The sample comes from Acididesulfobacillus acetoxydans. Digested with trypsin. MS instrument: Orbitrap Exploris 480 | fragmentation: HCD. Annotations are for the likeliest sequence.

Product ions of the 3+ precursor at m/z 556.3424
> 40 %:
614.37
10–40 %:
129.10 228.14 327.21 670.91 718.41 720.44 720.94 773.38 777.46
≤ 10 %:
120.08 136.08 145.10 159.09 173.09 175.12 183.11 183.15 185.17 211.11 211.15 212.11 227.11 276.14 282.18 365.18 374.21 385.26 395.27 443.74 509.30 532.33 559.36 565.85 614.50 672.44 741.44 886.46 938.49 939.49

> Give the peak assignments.
imm. Y 136.08; y1 175.12; int(IP-CO) 183.15; b2-NH3 211.11; int(IP) 211.15; b2 228.14; int(IAP) 282.18; b3 327.21; int(PLY) 374.21; int(IAPL) 395.27; y8^2 509.30; y9^2 565.85; y10^2 614.37; y11^2 670.91; y12^2 720.44; y12^2 M+1 720.94; y6 741.44; y13^2 777.46

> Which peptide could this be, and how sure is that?
1. LNVIPLYIAPLRER [99%]

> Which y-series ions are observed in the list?
y1, y6, y8, y9, y10, y11, y12 and y13.

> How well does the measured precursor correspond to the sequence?
Compared with the calculated m/z (556.3383), the error amounts to +7.4 ppm.

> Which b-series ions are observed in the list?
b2 and b3.